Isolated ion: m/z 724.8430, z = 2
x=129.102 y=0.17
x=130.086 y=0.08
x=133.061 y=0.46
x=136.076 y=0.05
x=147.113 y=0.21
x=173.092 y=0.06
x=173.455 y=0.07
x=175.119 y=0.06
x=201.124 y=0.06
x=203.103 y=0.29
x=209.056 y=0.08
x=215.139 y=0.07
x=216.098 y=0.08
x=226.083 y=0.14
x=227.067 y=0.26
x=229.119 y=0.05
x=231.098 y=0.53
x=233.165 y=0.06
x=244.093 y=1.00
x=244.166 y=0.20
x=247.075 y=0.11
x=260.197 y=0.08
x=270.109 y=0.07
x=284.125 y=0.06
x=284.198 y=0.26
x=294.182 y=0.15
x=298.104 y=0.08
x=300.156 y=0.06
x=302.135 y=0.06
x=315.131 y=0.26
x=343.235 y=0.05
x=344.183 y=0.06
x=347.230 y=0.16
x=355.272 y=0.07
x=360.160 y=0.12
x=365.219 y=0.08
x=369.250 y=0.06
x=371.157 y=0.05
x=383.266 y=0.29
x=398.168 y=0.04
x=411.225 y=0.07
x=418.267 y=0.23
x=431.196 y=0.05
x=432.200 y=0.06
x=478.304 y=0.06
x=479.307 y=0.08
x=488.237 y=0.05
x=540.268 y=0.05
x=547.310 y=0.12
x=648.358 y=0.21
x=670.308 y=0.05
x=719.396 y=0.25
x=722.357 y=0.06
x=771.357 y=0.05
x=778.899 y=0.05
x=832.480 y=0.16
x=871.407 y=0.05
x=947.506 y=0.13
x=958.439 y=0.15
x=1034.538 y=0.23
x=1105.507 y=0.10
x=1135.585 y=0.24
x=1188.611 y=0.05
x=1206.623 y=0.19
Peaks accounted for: 147.113: y1; 411.225: y3; 540.268: y4; 871.407: y7; 958.439: y8; 1105.507: y9; 231.098: b2; 344.183: b3; 129.102: y1-H2O; 130.086: y1-NH3; 203.103: a2; 136.076: Y immonium
Interpretation: TEIFSTTEETYK
Match probability: 0.99
PTMs: none | Calculated mass: 1447.6719 Da | Precursor error: -0.3 ppm | Matched intensity: 20% | Bond coverage: 7 of 11 | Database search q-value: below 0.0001
Likely also present: DQATSDLATEASLK (2+, m/z 725.36): 244.093: b2; 260.197: y2; 315.131: b3; 347.230: y3; 418.267: y4; 547.310: y5; 648.358: y6; 719.396: y7; 832.480: y8; 947.506: y9; 1034.538: y10; 1135.585: y11; 1206.623: y12

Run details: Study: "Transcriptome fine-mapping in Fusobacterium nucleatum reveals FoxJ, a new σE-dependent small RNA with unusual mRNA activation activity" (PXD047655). Species: Fusobacterium nucleatum subsp. nucleatum ATCC 23726. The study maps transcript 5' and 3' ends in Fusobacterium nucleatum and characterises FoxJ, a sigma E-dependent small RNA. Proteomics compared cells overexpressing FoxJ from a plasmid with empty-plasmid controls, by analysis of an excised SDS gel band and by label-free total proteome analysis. Recorded for this sample: strain: ATCC 23726; material: cells; genome: NZ_CP028109.1. Digested with trypsin. Instrument: Orbitrap Fusion, HCD.